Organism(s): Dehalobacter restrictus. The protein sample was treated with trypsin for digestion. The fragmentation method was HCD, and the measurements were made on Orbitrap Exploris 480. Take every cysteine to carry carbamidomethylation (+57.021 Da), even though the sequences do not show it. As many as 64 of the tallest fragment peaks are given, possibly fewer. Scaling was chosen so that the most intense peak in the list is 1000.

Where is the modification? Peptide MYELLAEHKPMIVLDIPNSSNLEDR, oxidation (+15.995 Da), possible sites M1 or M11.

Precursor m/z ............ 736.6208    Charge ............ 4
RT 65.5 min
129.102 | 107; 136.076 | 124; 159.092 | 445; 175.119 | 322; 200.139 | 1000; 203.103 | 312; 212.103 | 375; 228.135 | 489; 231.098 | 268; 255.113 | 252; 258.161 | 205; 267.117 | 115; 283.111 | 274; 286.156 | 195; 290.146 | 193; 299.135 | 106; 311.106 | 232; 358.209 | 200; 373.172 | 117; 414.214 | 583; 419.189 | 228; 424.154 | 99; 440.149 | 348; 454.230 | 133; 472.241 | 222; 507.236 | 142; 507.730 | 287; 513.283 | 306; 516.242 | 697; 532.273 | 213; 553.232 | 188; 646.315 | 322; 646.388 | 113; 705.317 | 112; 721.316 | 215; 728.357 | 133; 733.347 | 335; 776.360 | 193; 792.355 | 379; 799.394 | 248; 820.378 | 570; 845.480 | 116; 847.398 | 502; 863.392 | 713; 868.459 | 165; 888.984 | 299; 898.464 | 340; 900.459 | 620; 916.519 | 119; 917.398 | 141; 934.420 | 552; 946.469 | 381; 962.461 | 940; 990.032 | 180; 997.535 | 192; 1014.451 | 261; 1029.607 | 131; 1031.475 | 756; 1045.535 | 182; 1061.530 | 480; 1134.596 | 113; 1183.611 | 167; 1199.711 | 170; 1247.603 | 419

M(+15.99)YELLAEHKPMIVLDIPNSSNLEDR, modified at M1. The site that agrees with b2 at 311.106, b3 at 440.149 and b4 at 553.232 is M1 and not M11.

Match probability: 0.99
Marked peaks: 1031.475 y9, 516.242 y9^2+, 900.459 b15^2+, 820.378 y7, 934.420 y8, 440.149 b3, 733.347 y6, 646.315 y5, 175.119 y1, 507.730 y9-17^2+, 283.111 a2, 1014.451 y9-17, 311.106 b2, 419.189 y3, 532.273 y4, 290.146 y2, 553.232 b4, 507.236 y9-18^2+, 917.398 y8-17, 728.357 b12-17^2+, 136.076 immonium Y, 299.135 internal-PNS